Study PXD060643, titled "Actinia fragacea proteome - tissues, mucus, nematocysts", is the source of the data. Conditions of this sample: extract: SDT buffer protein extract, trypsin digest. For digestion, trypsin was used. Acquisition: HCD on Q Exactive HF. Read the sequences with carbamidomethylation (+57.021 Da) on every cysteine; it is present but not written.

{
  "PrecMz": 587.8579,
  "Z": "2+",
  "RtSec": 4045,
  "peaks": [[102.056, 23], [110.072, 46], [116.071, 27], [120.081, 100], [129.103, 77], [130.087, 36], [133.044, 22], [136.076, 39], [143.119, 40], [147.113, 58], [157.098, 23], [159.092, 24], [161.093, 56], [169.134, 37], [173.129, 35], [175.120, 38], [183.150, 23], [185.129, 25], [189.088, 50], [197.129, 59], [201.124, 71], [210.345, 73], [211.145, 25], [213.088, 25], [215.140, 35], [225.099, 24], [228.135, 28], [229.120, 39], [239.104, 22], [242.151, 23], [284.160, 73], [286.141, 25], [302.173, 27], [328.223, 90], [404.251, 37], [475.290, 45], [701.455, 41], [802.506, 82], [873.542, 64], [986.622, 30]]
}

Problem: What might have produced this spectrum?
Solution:
* TSLATLLASAVK - 0.99

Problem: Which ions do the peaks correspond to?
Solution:
y1-H2O: 129.103
y1-NH3: 130.087
y1: 147.113
a2: 161.093
b2: 189.088
b3-H2O: 284.160
b3: 302.173
internal-TLL: 328.223
y4: 404.251
y5: 475.290
y7: 701.455
y8: 802.506
y9: 873.542
y10: 986.622

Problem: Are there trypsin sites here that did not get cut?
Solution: It has none.

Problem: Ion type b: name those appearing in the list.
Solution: b2 and b3.

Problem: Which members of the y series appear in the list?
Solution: y1, y4, y5, y7, y8, y9 and y10.